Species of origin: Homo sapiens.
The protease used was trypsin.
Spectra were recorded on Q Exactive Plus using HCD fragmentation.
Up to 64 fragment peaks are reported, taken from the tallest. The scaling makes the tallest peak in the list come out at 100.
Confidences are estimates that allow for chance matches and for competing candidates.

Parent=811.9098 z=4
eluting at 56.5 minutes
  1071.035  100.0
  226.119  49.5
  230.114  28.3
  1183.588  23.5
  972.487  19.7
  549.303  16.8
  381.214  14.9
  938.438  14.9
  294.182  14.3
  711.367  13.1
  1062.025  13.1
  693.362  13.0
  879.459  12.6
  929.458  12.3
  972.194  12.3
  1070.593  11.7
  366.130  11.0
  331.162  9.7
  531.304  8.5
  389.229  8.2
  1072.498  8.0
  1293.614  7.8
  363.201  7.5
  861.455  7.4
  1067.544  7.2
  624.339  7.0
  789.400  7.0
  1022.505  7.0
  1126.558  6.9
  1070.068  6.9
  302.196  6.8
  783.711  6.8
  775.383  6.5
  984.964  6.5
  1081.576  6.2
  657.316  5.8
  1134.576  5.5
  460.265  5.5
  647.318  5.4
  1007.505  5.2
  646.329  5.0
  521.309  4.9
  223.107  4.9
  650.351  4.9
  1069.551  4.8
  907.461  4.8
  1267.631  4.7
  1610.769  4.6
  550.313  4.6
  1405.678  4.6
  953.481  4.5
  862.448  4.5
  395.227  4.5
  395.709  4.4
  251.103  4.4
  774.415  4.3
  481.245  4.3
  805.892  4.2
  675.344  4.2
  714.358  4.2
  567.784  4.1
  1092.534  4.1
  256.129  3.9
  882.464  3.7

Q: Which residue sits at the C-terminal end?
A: The residue is lysine (K).

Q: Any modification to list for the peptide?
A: Yes. Modification(s): a heavy SILAC label on R16 and a heavy SILAC label on K30.

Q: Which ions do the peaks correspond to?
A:
m/z 302.196: y2 +FK(+8.01)
m/z 389.229: y3 +S
m/z 460.265: y4 +A
m/z 531.304: y5 +A
m/z 646.329: y6 +D
m/z 775.383: y7 +E
m/z 938.438: y8 +Y
m/z 567.784: y10 2+ +PV
m/z 1405.678: y13 +PSS
m/z 907.461: y16 2+ +ER(+10.01)L
m/z 1022.505: y18 2+ +TE
m/z 1071.035: y19 2+ +P
m/z 714.358: y19 3+
m/z 1183.588: y21 2+ +PQ
m/z 789.400: y21 3+
m/z 1267.631: y23 2+ +PA
m/z 230.114: b2 +TQ
m/z 331.162: b3 +T
m/z 624.339: b6 +PPV
m/z 711.367: b7 +S
m/z 879.459: b9 +PA
m/z 1062.025: y19-H2O 2+
m/z 1126.558: y20-NH3 2+
m/z 693.362: b7-H2O
m/z 861.455: b9-H2O
m/z 226.119: int(PQ)
m/z 256.129: int(SPA)
m/z 294.182: int(PPV)
m/z 381.214: int(PPVS)
m/z 549.303: int(PPVSPA)

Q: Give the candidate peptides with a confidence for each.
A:
1. TQTPPVSPAPQPTEER(+10.01)LPSSPVYEDAASFK(+8.01), 99%

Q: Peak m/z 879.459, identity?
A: m/z 879.459 is assigned as b9, that is, the first 9 residues (TQTPPVSPA), charge 1+.